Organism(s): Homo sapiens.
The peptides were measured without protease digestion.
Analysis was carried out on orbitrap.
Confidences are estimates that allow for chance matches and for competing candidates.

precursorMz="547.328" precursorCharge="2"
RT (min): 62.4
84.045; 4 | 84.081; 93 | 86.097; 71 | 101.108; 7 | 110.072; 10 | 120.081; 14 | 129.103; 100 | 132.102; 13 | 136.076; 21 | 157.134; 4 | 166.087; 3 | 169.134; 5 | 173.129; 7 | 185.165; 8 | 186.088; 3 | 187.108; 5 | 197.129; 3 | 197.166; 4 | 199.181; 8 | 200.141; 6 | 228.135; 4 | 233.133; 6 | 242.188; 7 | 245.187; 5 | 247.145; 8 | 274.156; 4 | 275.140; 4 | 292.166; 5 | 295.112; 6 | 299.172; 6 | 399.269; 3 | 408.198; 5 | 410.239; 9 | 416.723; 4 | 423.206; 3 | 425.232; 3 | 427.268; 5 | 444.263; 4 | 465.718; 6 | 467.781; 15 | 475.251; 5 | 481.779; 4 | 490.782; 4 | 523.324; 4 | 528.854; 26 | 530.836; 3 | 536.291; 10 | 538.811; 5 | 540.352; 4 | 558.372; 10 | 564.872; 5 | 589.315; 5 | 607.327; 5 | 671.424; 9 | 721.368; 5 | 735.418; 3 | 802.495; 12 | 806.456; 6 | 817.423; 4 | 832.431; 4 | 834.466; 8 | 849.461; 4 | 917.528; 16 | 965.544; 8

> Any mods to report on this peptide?
Modifications to report: none.

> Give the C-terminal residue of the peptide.
The residue is leucine or isoleucine (L/I).

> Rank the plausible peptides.
- KYMLKANLI, 0.98

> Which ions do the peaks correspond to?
{"imm(K-17)": 84.081, "imm(L/I)": 86.097, "a1": 101.108, "y1": 132.102, "imm(Y)": 136.076, "y2": 245.187, "b2-18": 274.156, "b2-17": 275.140, "b2": 292.166, "ANL internal": 299.172, "YML internal": 408.198, "b7-17^2+": 416.723, "b3": 423.206, "b7^2+": 425.232, "LKAN internal": 427.268, "MLKA internal": 444.263, "b8^2+": 481.779, "b4": 536.291, "p-17^2+": 538.811, "y5": 558.372, "b6": 735.418, "y7": 802.495, "b7-17": 832.431, "b7": 849.461, "y8": 965.544}

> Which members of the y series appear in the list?
y1, y2, y5, y7 and y8.

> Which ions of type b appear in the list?
b2, b3, b4, b6, b7 and b8.

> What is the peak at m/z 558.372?
The peak at m/z 558.372 belongs to y5, i.e. the last 5 residues (KANLI), charge 1+.